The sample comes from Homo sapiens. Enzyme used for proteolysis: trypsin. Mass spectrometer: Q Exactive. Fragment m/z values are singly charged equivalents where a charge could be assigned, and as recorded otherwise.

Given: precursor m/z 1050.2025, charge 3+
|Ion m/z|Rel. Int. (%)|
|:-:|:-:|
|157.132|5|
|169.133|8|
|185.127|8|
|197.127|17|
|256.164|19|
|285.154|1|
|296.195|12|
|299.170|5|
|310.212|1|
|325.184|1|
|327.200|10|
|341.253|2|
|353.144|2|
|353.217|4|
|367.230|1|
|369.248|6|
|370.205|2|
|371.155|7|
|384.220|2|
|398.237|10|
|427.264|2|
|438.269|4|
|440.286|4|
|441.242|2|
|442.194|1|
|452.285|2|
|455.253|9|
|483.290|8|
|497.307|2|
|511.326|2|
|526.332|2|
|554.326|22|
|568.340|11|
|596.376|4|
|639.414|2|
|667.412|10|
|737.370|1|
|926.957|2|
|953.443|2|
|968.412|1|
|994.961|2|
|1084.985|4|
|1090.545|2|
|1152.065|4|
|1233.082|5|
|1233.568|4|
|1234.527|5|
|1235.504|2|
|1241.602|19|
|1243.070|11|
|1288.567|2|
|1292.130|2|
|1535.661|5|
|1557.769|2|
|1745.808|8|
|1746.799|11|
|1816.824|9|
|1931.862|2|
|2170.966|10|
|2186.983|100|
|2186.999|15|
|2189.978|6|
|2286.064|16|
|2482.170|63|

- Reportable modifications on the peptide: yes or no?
  No, there is none to report.

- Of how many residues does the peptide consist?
  31 residues in total.

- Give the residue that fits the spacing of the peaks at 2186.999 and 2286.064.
  The spacing comes out at 99.065. That corresponds to valine (V), residue mass 99.068.

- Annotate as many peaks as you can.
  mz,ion
157.132,a2
169.133,VP-CO internal
185.127,b2
197.127,VP internal
256.164,b3
296.195,VPV internal
299.170,AAGV internal
325.184,AGVP internal
327.200,AIAA internal
341.253,a4
353.217,GVPV internal
369.248,b4
371.155,PGTD internal
440.286,b5
442.194,PGTDA internal
511.326,b6
568.340,b7
639.414,a8
667.412,b8
968.412,y8
1084.985,y20-H2O^2+
1233.082,y23-NH3^2+
1234.527,y10
1241.602,y23^2+
1535.661,y13
1745.808,y15
1746.799,y15 isotope
1816.824,y16
1931.862,y17
2186.999,y20
2286.064,y21
2482.170,y23

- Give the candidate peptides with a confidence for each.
  AIAIAAGVPVVPGTDAPITSLHEAHEFSNTY, 99%

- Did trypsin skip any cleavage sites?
  There are none.

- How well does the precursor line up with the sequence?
  The computed m/z is 1050.2032; the error is therefore -0.6 ppm.

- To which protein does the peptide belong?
  Pyruvate carboxylase, mitochondrial (PC, P11498), residues 157 to 187.